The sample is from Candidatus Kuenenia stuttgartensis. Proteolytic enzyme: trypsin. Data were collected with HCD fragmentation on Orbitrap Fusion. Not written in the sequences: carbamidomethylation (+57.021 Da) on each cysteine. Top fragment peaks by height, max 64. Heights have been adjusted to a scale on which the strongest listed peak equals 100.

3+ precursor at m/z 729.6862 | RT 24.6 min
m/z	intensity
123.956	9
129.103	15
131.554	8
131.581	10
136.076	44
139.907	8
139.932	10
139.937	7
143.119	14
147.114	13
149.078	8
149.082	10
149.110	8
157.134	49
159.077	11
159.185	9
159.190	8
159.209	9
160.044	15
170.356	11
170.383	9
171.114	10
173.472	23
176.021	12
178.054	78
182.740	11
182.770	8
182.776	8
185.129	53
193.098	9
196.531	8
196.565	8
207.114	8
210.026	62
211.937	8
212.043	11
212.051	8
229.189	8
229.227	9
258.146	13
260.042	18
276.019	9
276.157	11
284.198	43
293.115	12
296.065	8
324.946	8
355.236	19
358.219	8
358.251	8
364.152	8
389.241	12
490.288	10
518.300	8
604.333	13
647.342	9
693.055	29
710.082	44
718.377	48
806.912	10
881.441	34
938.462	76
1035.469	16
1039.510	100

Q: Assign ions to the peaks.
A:
ion	m/z
y1 +K	147.114
y2 +E	276.157
y3 +L	389.241
y4 +T	490.288
y5 +N	604.333
y6 +N	718.377
y7 +Y	881.441
y8 +G	938.462
y9 +T	1039.510
b2 +AI	185.129
b3 +V	284.198
b4 +A	355.236
b5 +Y	518.300
b6 +E	647.342
b10	1035.469
y1-H2O	129.103
y2-H2O	258.146
a2	157.134
VA-CO internal	143.119
TG internal	159.077
VA internal	171.114
YE internal	293.115
AYE internal	364.152
imm(Y)	136.076

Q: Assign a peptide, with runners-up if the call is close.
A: AIVAYEESDGITGYNNTLEK
Assignment confidence: 99%
Close rivals: none found